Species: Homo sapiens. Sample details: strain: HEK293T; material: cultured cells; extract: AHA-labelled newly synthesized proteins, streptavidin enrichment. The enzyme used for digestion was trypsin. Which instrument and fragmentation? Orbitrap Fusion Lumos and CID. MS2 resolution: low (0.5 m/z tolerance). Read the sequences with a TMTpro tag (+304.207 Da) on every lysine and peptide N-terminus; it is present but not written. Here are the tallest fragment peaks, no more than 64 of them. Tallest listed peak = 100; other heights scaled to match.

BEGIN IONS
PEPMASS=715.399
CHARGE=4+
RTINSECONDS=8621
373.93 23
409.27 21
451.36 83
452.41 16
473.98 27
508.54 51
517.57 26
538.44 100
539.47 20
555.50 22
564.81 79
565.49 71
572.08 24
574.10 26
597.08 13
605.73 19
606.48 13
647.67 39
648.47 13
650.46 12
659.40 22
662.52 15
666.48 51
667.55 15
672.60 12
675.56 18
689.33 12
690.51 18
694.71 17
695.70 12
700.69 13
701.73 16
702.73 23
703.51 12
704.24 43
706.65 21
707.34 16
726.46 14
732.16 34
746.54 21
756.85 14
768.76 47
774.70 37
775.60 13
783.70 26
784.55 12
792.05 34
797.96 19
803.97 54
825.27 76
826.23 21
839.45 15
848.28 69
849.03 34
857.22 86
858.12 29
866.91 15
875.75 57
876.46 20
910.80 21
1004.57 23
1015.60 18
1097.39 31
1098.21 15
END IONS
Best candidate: SGILAAESIFNQLTSENLQSK (firm)
Source protein: Electron transfer flavoprotein-ubiquinone oxidoreductase, mitochondrial (ETFDH, Q16134)
Protein positions: 406-426
Taxon: Homo sapiens
Precursor neutral mass: 2857.567 Da
Peak assignments: y_1 +K 451.36, y_2 +S 538.44, y_3 +Q 666.48, y_7²⁺ 555.50, y_10²⁺ +QLT 726.46, y_11²⁺ +N 783.70, y_12²⁺ +F 857.22, b_4 675.56, b_5 +A 746.54, b_10²⁺ 647.67, b_11²⁺ +N 704.24, b_12²⁺ +Q 768.76, b_13²⁺ +L 825.27, b_14²⁺ +T 875.75, b_18²⁺ 1097.39, b_8-H2O 1015.60, y_1 13C 452.41, y_2 13C 539.47, y_3 13C 667.55